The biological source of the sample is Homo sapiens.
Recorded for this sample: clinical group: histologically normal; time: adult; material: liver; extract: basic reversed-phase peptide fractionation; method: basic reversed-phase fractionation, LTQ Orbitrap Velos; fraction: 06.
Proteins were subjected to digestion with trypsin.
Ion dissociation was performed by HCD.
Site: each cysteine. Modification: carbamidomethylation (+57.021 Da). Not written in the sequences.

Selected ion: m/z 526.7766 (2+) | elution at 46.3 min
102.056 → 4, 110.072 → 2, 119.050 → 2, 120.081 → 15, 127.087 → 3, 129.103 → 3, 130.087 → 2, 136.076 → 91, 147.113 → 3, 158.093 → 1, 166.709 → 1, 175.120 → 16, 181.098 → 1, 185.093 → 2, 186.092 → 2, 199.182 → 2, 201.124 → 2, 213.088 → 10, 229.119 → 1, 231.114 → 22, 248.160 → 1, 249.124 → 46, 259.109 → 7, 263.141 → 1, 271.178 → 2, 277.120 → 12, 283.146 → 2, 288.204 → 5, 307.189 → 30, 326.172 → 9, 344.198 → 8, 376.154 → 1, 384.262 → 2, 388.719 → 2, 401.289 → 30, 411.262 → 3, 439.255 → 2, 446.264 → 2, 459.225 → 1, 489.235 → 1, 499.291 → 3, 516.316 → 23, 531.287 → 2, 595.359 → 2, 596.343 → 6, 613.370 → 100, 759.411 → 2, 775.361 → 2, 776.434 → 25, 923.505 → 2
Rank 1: Q[Deamidated]FYPDLIR
Estimated confidence: firm, 99%
Mods: deamidation on Q1
Chemical formula: C50H73N11O14
Calculated monoisotopic mass: 1051.5338 Da
Intensity explained: 87%
Bonds covered: 7 of 7
Protein: Methanethiol oxidase (SELENBP1, Q13228)
Residues: 412-419
Organism: Homo sapiens
Observed mass: 1051.539 Da
Explained peaks:
102.056  a(1)
120.081  imm(F)
136.076  imm(Y)
158.093  y(1)-NH3
175.120  y(1)
185.093  internal PD-CO
201.124  internal DL-CO
213.088  internal PD
229.119  internal DL
249.124  a(2)
259.109  b(2)-H2O
271.178  y(2)-NH3
277.120  b(2)
288.204  y(2)
307.189  y(5)²⁺
326.172  internal PDL
376.154  internal YPD
384.262  y(3)-NH3
388.719  y(6)²⁺
401.289  y(3)
439.255  internal PDLI
489.235  internal YPDL
499.291  y(4)-NH3
516.316  y(4)
595.359  y(5)-H2O
596.343  y(5)-NH3
613.370  y(5)
759.411  y(6)-NH3
776.434  y(6)
923.505  y(7)